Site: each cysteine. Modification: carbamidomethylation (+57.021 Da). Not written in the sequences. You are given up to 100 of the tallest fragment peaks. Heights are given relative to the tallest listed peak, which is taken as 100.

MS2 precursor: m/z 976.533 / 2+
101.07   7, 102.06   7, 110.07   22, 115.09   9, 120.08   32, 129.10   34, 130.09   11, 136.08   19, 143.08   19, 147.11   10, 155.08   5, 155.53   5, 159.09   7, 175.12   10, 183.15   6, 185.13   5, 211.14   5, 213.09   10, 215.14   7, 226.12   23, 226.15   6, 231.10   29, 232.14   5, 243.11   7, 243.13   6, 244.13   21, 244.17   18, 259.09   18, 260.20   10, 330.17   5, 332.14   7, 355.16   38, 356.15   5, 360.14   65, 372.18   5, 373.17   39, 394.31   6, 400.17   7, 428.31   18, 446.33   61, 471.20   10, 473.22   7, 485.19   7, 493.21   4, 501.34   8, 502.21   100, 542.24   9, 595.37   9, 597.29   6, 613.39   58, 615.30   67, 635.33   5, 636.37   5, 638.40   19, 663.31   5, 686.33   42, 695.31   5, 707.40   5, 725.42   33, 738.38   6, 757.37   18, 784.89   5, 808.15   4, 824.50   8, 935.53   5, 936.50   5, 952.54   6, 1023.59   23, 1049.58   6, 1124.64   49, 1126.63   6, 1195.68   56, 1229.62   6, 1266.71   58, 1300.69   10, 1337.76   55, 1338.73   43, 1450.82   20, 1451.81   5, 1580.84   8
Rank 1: (+43.01)-VTEELAAATAQVSHLQLK
Posterior probability: 0.90
Other possibilities: none
Mods: carbamylation on the N-terminus
Elemental formula: C84H142N24O29
Intensity explained: 68%
Protein: FK506-binding protein 15 (FKBP15, Q5T1M5)
Protein's organism: Homo sapiens
Measured neutral mass: 1951.051 Da
Stretches of unproven order: L15-Q16
Ion assignments: 147.11 y1 | 260.20 y2 | 501.34 y4 | 638.40 y5 | 725.42 y6 | 824.50 y7 | 952.54 y8 | 1023.59 y9 | 1124.64 y10 | 1195.68 y11 | 1266.71 y12 | 1337.76 y13 | 1450.82 y14 | 143.08 b1 | 244.13 b2 | 373.17 b3 | 502.21 b4 | 615.30 b5 | 686.33 b6 | 757.37 b7 | 129.10 y1-H2O | 130.09 y1-NH3 | 935.53 y8-NH3 | 226.12 b2-H2O | 355.16 b3-H2O | 597.29 b5-H2O | 115.09 a1 | 185.13 int(LA) | 213.09 int(TE-H2O) | 215.14 int(EL-CO) | 231.10 int(TE) | 243.13 int(EL) | 259.09 int(EE) | 360.14 int(TEE) | 372.18 int(EEL) | 473.22 int(TEEL) | 101.07 imm. Q | 102.06 imm. E | 110.07 imm. H

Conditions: Species: Homo sapiens. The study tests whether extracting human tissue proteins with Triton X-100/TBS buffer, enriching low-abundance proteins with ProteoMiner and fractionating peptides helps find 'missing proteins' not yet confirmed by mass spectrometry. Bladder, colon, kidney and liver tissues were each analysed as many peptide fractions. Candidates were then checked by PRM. The digest was prepared with trypsin. Precursors were fragmented using HCD.